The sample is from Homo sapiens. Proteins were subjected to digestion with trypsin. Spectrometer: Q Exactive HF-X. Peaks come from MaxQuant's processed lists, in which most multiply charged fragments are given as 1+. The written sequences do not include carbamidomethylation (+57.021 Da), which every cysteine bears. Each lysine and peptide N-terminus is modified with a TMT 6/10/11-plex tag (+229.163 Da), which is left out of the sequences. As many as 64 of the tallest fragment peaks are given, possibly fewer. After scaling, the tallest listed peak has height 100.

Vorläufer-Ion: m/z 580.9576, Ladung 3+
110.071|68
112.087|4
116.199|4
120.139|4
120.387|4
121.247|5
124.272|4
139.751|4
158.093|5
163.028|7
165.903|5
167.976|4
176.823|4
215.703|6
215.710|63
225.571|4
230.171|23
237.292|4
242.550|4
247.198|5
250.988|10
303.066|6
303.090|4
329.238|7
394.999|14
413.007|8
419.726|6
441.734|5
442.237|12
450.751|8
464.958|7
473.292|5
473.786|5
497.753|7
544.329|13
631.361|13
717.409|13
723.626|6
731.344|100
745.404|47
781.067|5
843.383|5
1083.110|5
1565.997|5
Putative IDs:
* VSGASNHQPNSNSGR, probability 0.99
Mods: only the fixed ones
Theoretical neutral mass: 1739.8502 Da
Share of listed intensity explained: 55%
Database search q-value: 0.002
From protein: Isoleucine--tRNA ligase, mitochondrial (IARS2, Q9NSE4)
Observed mass: 1739.851 Da
What each peak is: 731.344 y7 | 329.238 b1 | 473.292 b3 | 544.329 b4 | 631.361 b5 | 745.404 b6 | 441.734 b7(2+) | 158.093 y1-NH3 | 717.409 a6 | 110.071 immonium H | 112.087 immonium R-NH3 | 230.171 tag ion